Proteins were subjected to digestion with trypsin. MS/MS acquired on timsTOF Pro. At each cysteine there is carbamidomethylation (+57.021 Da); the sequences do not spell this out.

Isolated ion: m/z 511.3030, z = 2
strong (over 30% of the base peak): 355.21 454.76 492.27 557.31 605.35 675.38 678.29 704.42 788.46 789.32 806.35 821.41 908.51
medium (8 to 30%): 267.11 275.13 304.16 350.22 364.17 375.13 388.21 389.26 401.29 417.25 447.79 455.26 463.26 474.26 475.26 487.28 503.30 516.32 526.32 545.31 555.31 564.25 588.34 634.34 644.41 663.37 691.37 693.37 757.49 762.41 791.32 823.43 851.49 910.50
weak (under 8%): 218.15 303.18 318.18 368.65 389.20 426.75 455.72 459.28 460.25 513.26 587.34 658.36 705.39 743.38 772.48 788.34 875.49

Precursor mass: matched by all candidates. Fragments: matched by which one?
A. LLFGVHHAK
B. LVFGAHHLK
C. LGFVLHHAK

C: LGFVLHHAK.

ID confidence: 0.99
Peak annotations: y_2 at 218.15; y_3 at 355.21; y_4 at 492.27; y_5 at 605.35; y_5²⁺ at 303.18; y_6 at 704.42; y_7 at 851.49; y_8 at 908.51; y_8²⁺ at 454.76; b_3 at 318.18; b_4 at 417.25; b_8 at 875.49; y_4-H2O at 474.26; a_4 at 389.26; int GFV at 304.16; int VLH at 350.22; int VLHH at 487.28